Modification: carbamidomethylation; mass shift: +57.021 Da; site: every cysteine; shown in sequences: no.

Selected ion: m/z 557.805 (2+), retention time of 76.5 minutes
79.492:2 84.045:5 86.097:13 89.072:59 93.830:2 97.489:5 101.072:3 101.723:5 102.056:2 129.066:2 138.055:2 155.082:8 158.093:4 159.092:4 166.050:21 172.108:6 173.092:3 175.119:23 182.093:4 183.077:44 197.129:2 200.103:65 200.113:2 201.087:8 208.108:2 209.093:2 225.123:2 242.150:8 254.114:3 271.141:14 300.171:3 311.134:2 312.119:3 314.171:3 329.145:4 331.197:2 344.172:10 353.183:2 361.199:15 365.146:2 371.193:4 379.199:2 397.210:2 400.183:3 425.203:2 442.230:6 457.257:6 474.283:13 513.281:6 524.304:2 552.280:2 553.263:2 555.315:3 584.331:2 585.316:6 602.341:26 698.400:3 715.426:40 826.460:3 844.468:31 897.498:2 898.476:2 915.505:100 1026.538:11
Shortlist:
* AQAEIQLWR, 99%
Modified residues: none; Elemental formula: C50H79N15O14; Calculated monoisotopic mass: 1113.5931 Da; Intensity explained: 79%; Stretches of unproven order: A1-Q2
Labelled peaks:
imm E-H2O 84.045
imm L/I 86.097
imm Q 101.072
imm E 102.056
y1-NH3 158.093
imm W 159.092
a2 172.108
internal AE-CO 173.092
y1 175.119
b2-H2O 182.093
b2-NH3 183.077
b2 200.103
internal AE 201.087
internal IQ 242.150
b3-NH3 254.114
b3 271.141
internal LW 300.171
internal QAE-H2O 311.134
internal AEI 314.171
internal QAE 329.145
y2-NH3 344.172
internal EIQ-H2O 353.183
y2 361.199
internal EIQ 371.193
b4 400.183
internal QAEI 442.230
y3-NH3 457.257
y3 474.283
y8-H2O++ 513.281
y4-H2O 584.331
y4-NH3 585.316
y4 602.341
y5-NH3 698.400
y5 715.426
y6-H2O 826.460
y6 844.468
y7-H2O 897.498
y7-NH3 898.476
y7 915.505
y8-NH3 1026.538

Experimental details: Conditions of this sample: organism: Pleuromamma xiphias; material: whole body (single copepod); setting: open ocean, subtropical Atlantic, plankton tow. For digestion, trypsin was used. Data were collected with HCD fragmentation on Q Exactive.